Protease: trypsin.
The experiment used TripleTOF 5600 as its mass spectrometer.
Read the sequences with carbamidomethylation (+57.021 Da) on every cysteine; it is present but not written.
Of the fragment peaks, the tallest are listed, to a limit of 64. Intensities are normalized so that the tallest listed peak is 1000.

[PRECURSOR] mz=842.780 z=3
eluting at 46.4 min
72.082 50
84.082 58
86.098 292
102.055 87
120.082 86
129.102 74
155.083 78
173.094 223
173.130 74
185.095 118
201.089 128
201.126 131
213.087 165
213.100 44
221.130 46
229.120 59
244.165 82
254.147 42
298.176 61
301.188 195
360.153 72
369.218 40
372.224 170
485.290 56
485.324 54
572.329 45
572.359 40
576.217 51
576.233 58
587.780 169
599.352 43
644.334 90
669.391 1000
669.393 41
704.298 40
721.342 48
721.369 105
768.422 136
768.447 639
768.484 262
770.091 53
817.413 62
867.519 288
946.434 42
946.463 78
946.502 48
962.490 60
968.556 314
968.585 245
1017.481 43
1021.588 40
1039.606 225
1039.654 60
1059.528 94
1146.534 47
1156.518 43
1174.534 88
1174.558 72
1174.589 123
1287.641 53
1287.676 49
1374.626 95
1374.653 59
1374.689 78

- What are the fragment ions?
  {"244.17": "y2 +PK", "301.19": "y3 +G", "372.22": "y4 +A", "572.33": "y6 +SI", "669.39": "y7 +P", "768.45": "y8 +V", "867.52": "y9 +V", "968.59": "y10 +T", "1039.61": "y11 +A", "201.09": "b2 +AE", "1017.48": "b9", "1146.53": "b10 +E", "1374.65": "b12 +LD", "129.10": "y1-H2O", "1021.59": "y11-H2O", "173.09": "a2", "298.18": "int(PSI)", "360.15": "int(PDF)", "576.23": "int(PDFSE)", "72.08": "imm. V", "84.08": "imm. K-NH3", "86.10": "imm. L/I", "102.06": "imm. E", "120.08": "imm. F"}

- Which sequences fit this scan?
    AEPDFSEKLELDLATVVPSIAGPK (confident)